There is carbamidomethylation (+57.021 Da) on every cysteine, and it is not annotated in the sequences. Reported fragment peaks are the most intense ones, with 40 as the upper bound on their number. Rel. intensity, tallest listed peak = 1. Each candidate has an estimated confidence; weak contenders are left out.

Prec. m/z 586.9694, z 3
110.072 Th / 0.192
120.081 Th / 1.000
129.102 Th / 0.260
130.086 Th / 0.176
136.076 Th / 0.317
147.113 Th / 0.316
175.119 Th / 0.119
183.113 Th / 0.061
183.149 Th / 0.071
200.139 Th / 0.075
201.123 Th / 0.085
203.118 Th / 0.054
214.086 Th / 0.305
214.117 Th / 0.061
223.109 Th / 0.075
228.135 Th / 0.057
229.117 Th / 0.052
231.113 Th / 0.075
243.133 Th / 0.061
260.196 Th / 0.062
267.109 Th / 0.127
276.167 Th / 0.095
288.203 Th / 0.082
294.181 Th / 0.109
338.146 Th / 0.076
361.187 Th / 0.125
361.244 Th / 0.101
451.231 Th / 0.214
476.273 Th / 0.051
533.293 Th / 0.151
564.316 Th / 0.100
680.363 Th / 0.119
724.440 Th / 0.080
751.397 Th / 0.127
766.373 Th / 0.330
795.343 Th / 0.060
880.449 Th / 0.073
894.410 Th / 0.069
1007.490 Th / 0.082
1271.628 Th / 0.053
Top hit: HEALLSDLEAFGN[Deamidated]TIK - very high
Monoisotopic mass: 1757.8836 Da; Precursor error: +1.6 ppm; Cleavages seen: 13 of 15; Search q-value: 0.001; Measured neutral mass: 1757.886 Da; Stretches of unproven order: H1-E2, S6-D7
Assigned peaks: 110.072 -> Imm-H, 120.081 -> Imm-F, 129.102 -> y1-H2O, 130.086 -> y1-NH3, 147.113 -> y1, 183.113 -> internal-LS-H2O, 201.123 -> internal-LS, 229.117 -> internal-DL, 243.133 -> internal-LE, 260.196 -> y2, 267.109 -> b2, 338.146 -> b3, 361.244 -> y3, 451.231 -> b4, 476.273 -> y4, 533.293 -> y5, 564.316 -> b5, 680.363 -> y6, 751.397 -> y7, 766.373 -> b7, 880.449 -> y8

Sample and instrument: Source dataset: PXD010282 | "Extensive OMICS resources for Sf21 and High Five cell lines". Species in the dataset: Spodoptera frugiperda and Trichoplusia ni. Experimental condition: strain: Sf21; material: cells; extract: tryptic peptides, high pH reversed-phase prefractionated; method: MaxQuant Andromeda peak list, HCD FTMS. Protease for the digest: trypsin. Where isotope peaks gave a fragment's charge, it was converted to its singly charged m/z.